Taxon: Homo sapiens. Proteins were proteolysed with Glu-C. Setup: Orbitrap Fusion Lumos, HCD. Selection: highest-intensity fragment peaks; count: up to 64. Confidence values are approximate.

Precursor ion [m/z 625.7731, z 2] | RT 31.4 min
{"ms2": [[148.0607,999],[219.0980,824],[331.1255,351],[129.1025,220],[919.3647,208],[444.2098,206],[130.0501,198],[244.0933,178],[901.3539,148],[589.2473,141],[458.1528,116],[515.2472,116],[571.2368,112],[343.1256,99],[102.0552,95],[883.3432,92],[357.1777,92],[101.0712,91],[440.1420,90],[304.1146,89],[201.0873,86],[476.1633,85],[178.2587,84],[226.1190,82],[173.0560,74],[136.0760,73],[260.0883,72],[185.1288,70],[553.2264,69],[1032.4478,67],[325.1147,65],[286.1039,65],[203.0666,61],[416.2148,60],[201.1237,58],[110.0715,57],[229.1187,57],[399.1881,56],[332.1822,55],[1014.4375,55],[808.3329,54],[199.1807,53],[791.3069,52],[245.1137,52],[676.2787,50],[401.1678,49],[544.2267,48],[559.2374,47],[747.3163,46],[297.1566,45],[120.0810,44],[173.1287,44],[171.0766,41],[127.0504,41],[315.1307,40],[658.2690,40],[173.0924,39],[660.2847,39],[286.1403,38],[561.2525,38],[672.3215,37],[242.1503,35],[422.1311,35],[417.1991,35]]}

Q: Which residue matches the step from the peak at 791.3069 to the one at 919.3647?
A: The step is 128.0578; glutamine (Q) has residue mass 128.0586 and matches it.

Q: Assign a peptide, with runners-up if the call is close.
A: GDSTDLSDQIAE (prob. 99%)

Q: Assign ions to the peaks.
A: 148.0607: y1 | 219.0980: y2 | 331.1255: SDQ internal | 919.3647: b9 | 444.2098: LSDQ internal | 130.0501: y1-18 | 244.0933: DQ internal | 901.3539: b9-18 | 589.2473: b6 | 458.1528: b5-18 | 571.2368: b6-18 | 343.1256: b4-18 | 102.0552: imm. E | 357.1777: DQI internal | 101.0712: imm. Q | 304.1146: DST internal | 201.0873: y2-18 | 476.1633: b5 | 173.0560: b2 | 260.0883: b3 | 185.1288: IA internal | 1032.4478: b10 | 286.1039: DST-18 internal | 203.0666: DS internal | 201.1237: LS internal | 229.1187: DL internal | 332.1822: y3 | 1014.4375: b10-18 | 791.3069: b8 | 676.2787: b7 | 173.1287: LS-28 internal | 658.2690: b7-18 | 561.2525: a6 | 242.1503: QI internal | 417.1991: STDL internal

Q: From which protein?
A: Myosin-9 (MYH9, P35579), residues 1055 to 1066.

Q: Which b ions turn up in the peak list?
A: b2, b3, b5, b6, b7, b8, b9 and b10.

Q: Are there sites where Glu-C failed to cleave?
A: No missed cleavages.

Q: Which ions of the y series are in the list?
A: y1, y2 and y3.